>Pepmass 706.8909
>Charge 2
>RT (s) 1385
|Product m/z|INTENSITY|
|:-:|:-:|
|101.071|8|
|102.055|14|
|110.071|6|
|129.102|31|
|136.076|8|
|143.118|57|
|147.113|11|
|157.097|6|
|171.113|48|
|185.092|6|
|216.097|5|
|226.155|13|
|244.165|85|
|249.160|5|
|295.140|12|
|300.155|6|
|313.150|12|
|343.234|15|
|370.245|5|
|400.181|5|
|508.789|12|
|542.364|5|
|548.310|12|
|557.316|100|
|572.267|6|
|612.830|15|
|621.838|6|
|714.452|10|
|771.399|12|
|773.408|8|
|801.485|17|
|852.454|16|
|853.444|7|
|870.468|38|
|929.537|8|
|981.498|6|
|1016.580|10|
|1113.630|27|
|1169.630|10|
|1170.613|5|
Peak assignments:
101.07	imm Q
102.06	imm E
129.10	y_1-18
143.12	a_2
147.11	y_1
157.10	internal PS-28
171.11	b_2
185.09	internal PS
216.10	internal SQ
226.16	y_2-18
244.17	y_2
295.14	internal PSQ-18
300.16	b_3
313.15	internal PSQ
343.23	y_3
370.25	internal AAKV
400.18	internal PSQS
508.79	y_10^2
542.36	y_5
548.31	y_11-18^2
557.32	y_11^2
572.27	internal PSQSTA
612.83	y_12-18^2
621.84	y_12^2
714.45	y_7
801.49	y_8
929.54	y_9
1016.58	y_10
1113.63	y_11
Best candidate: GLEPSQSTAAKVPK
Assignment confidence: almost certain
PTMs: none | Chemical formula: C61H105N17O21 | Monoisotopic mass: 1411.7671 Da | Mass error: +0.1 ppm | Share of listed intensity explained: 82% | Bonds covered: 10 of 13 | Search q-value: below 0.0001 | Protein's organism: Homo sapiens | Observed mass: 1411.767 Da

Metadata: Derived from Homo sapiens. The sample: treatment: untreated. Digestion was done with trypsin. Spectra were acquired by HCD fragmentation; the instrument was Orbitrap Exploris 240.